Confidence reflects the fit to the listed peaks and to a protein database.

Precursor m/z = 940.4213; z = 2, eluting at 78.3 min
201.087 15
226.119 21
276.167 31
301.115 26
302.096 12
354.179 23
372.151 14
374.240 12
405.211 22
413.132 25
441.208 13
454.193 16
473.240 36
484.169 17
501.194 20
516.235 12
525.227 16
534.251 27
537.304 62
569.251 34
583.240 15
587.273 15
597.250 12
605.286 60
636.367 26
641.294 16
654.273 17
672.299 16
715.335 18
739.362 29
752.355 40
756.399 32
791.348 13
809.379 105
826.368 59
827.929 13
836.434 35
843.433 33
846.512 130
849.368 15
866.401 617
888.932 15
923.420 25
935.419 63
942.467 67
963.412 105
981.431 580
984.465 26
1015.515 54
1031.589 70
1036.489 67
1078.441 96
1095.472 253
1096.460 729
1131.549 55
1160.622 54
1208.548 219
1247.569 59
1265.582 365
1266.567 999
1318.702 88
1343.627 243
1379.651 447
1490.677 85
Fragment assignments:
m/z 201.087: b2
m/z 276.167: y2
m/z 301.115: int(ENG)
m/z 372.151: b4
m/z 405.211: y3
m/z 484.169: b5-NH3
m/z 501.194: b5
m/z 516.235: y4-H2O
m/z 534.251: y4
m/z 587.273: y5-H2O
m/z 597.250: b6-NH3
m/z 605.286: y5
m/z 654.273: b7-NH3
m/z 752.355: y6
m/z 809.379: y7
m/z 849.368: y8-NH3
m/z 866.401: y8
m/z 963.412: y9-H2O
m/z 981.431: y9
m/z 1078.441: y10-H2O
m/z 1096.460: y10
m/z 1266.567: y12
m/z 1379.651: y13
m/z 1490.677: y14-H2O
Rank 1: AENGELGIDN(+0.98)GGFAEETR
Probability correct: 75%
Observed mass: 1878.828 Da

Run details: Organisms in this study: Homo sapiens and Toxoplasma gondii RH. Sample conditions: strain: RH AP2XII-1 mAID / AP2XI-2 mAID; material: infected human foreskin fibroblast cells; genotype: AP2XII-1 and AP2XI-2 conditional double knockdown (auxin-inducible degron); treatment: indole-3-acetic acid (AP2 depletion); time: 48 h; medium: DMEM with 10% fetal bovine serum. The protease used was trypsin. Instrument: Q Exactive HF.